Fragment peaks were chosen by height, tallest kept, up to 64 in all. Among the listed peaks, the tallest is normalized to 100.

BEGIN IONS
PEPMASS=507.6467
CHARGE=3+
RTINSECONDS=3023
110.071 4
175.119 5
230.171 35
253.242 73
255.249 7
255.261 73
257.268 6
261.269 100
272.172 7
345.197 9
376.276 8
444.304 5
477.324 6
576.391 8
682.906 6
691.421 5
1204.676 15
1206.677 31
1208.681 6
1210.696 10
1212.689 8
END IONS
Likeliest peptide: [+229.1629]-DQK[+229.1629]DVTK[+229.1629]
Match confidence: strong, 90%
Mods: a TMT 6/10/11-plex tag on the N-terminus, a TMT 6/10/11-plex tag on K3 and a TMT 6/10/11-plex tag on K7; Molecular formula: C58[13C]12H120N13[15N]3O20; Theoretical neutral mass: 1519.9178 Da; Cleavages seen: 5 of 6; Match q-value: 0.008; From protein: Dynein heavy chain, axonemal (MGAL_10B071738, A0A8B6E1I1); Species: Mytilus galloprovincialis; Neutral mass: 1519.918 Da
Annotated peaks:
230.17: tag ion
345.20: b1
376.28: y1
477.32: y2
576.39: y3
691.42: y4

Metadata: This sample is of Mytilus galloprovincialis origin. Conditions of this sample: run type: fraction series; material: gills; mixed conditions: control, solvent control (acetone) and TDCPP 10 µg/L at 7 and 28 days; extract: high pH reversed-phase peptide fraction; fraction: fraction 4. Cleaved with trypsin. MS instrument: LTQ Orbitrap Elite.